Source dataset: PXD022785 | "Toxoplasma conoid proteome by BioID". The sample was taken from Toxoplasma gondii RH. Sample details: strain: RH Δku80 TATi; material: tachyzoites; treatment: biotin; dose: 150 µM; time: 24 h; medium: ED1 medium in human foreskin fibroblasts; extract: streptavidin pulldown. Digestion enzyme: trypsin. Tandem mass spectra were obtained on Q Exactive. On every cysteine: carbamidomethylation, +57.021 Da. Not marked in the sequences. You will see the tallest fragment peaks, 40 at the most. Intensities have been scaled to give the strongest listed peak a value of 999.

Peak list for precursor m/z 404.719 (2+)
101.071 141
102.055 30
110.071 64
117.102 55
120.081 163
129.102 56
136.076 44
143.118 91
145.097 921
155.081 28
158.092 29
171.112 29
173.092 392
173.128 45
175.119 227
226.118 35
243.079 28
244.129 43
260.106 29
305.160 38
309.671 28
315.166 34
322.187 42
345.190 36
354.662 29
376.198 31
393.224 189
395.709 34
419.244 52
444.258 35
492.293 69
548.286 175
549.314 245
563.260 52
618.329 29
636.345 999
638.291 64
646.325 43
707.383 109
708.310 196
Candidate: TASGVAFR - confident
Mods: none; Elemental formula: C35H57N11O11; Bonds covered: 7 of 7; From protein: Thioredoxin domain-containing protein (TGRH88_034640, A0A7J6K6F0); Taxon: Toxoplasma gondii; Residues whose order the peaks leave open: none
Explained peaks:
mz,ion
120.081,immonium F
143.118,VA-CO internal
145.097,a2
155.081,b2-H2O
158.092,y1-NH3
171.112,VA internal
173.092,b2
175.119,y1
226.118,SGV-H2O internal
244.129,SGV internal
305.160,y2-NH3
309.671,y6-H2O++
315.166,ASGV internal
322.187,y2
345.190,y7-H2O++
376.198,y3-NH3
393.224,y3
395.709,parent-H2O++
492.293,y4
549.314,y5
636.345,y6
707.383,y7